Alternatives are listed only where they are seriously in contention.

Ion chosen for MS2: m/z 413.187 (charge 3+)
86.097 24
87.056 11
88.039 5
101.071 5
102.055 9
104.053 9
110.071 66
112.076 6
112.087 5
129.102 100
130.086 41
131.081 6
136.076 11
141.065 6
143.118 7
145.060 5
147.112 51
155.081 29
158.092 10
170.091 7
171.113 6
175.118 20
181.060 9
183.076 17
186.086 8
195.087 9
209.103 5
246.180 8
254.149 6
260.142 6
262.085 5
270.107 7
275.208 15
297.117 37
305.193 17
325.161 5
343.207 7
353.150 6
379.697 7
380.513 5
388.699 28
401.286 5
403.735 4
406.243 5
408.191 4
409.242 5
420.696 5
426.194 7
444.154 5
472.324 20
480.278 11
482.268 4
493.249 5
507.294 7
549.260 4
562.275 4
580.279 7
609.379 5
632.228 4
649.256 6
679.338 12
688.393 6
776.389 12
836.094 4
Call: EANM(ox)PGDTMKK
Conf.: secure, 99%
Close rivals: n/a
Formula: C49H84N14O19S2; Monoisotopic mass: 1236.5479 Da; Bonds covered: 6 of 10; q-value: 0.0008; Protein's organism: Nitrospira moscoviensis; Neutral mass: 1236.539 Da; Order taken from the database: E1-M4, G6-D7
What each peak is: y1 = 147.112 | y2 = 275.208 | y3 = 406.243 | y4 = 507.294 | y4 2+ = 254.149 | y6 = 679.338 | y7 = 776.389 | y7 2+ = 388.699 | y1-H2O = 129.102 | y1-NH3 = 130.086 | y7-H2O 2+ = 379.697 | b2-H2O = 183.076 | b3-H2O = 297.117 | b4-H2O = 444.154 | a1 = 102.055 | internal-PGD = 270.107 | Imm-N = 87.056 | Imm-D = 88.039 | Imm-M = 104.053

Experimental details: Species of origin: Nitrospira moscoviensis. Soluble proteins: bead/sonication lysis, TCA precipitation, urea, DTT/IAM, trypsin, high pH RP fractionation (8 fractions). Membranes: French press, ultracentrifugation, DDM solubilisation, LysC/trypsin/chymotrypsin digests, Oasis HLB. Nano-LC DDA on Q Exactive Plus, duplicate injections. Conditions of this sample: run type: fraction series; strain: M-1; genome: NZ_CP011801.1; material: cells; medium: NOB mineral salts medium with nitrite; setting: membrane bioreactor, steady state; extract: soluble protein fraction, high pH reversed-phase fractionated; fraction: high pH fraction 2. Protein digestion was performed with trypsin.